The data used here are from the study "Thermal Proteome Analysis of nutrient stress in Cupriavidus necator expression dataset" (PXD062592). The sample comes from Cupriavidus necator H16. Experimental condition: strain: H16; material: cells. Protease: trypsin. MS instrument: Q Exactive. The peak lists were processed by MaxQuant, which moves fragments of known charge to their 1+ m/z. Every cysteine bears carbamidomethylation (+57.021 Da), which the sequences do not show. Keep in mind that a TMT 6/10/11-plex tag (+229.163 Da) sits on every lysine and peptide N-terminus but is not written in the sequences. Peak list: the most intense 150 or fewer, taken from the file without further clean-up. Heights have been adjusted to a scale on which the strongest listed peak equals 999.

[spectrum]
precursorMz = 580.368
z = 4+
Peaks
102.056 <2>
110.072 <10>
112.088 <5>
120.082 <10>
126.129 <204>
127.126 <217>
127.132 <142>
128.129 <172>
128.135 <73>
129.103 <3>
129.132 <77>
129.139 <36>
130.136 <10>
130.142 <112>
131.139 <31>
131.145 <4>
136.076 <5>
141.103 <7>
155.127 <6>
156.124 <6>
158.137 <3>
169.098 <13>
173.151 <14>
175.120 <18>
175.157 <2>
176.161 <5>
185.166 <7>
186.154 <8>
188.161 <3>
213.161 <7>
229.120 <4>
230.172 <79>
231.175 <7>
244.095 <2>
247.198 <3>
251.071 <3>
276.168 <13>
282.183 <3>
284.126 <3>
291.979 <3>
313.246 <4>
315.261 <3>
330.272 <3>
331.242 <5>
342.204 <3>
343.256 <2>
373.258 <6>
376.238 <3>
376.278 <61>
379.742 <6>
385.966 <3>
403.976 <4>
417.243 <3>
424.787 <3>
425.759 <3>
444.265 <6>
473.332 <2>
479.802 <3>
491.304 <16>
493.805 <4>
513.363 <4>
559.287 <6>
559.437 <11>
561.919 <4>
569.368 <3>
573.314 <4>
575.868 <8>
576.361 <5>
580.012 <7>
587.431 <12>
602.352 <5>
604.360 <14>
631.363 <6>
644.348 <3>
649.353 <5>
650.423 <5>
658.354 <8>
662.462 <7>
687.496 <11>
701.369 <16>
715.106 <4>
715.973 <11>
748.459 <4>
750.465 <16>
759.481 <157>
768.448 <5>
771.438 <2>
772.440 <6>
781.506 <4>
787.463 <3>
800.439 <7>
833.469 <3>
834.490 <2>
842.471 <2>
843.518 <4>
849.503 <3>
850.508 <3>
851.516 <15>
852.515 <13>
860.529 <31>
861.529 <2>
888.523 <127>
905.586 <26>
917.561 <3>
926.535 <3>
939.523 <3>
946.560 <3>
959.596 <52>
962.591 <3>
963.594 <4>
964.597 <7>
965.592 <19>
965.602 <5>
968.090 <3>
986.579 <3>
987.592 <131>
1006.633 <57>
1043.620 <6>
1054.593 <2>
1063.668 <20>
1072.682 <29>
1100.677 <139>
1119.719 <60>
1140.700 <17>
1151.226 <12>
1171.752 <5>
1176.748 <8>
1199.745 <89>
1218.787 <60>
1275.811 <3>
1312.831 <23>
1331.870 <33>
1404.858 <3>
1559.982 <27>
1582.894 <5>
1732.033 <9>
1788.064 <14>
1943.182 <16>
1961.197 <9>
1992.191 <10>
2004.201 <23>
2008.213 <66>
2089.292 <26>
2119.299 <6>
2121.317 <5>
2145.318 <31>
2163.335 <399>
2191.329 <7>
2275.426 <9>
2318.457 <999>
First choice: KGDEVIVLTGKDK - high
Modified residues: only the fixed ones
Formula: C93[13C]16H188N20[15N]4O29
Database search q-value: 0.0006
Precursor neutral mass: 2317.443 Da
Annotated peaks:
y(1): 376.278
y(2): 491.304
y(3)++: 424.787
y(4): 905.586
y(5): 1006.633
y(6): 1119.719
y(7): 1218.787
y(8): 1331.870
y(9)++: 715.973
y(10): 1559.982
y(12): 1732.033
b(1): 587.431
b(3): 759.481
b(4): 888.523
b(5): 987.592
b(6): 1100.677
b(7): 1199.745
b(8): 1312.831
b(12): 1943.182
a(1): 559.437
a(4): 860.529
a(5): 959.596
a(6): 1072.682
a(7): 1171.752
parent-H2O++++: 575.868
parent: 2318.457
internal EVI: 342.204
internal TGKD: 631.363
immonium E: 102.056
cleaved tag: 230.172
reporter: 126.129
reporter: 127.126
reporter: 127.132
reporter: 128.129
reporter: 128.135
reporter: 129.132
reporter: 129.139
reporter: 130.136
reporter: 130.142
reporter: 131.139
reporter: 131.145
cleaved tag M+1: 231.175
a(4) M+1: 861.529